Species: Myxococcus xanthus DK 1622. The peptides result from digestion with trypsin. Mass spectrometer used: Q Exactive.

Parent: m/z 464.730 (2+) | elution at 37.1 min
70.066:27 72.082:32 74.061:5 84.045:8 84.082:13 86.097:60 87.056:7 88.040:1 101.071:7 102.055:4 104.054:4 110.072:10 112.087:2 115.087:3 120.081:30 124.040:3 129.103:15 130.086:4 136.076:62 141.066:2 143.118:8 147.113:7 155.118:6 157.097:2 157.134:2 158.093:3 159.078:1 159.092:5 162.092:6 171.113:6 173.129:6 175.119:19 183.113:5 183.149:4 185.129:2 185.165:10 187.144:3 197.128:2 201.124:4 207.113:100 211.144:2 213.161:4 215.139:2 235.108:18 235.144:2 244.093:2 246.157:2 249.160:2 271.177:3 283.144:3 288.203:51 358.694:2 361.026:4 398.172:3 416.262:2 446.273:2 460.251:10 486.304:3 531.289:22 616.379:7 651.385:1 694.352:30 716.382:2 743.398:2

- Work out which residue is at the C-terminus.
  The residue is arginine (R).

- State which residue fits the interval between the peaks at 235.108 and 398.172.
  The residue mass of tyrosine (Y) is 163.063, which matches the gap of 163.064.

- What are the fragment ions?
  86.097: imm L/I | 88.040: imm D | 112.087: imm R-NH3 | 120.081: imm F | 136.076: imm Y | 158.093: y1-NH3 | 175.119: y1 | 207.113: a2 | 235.108: b2 | 244.093: int AGD | 271.177: y2-NH3 | 288.203: y2 | 398.172: b3 | 460.251: y4 | 531.289: y5 | 694.352: y6

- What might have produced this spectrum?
  SFYAGDLR
Estimated probability: 99%

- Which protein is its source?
  Farnesoic acid O-methyl transferase domain-containing protein (MXAN_5867, Q1D019), residues 367 to 374.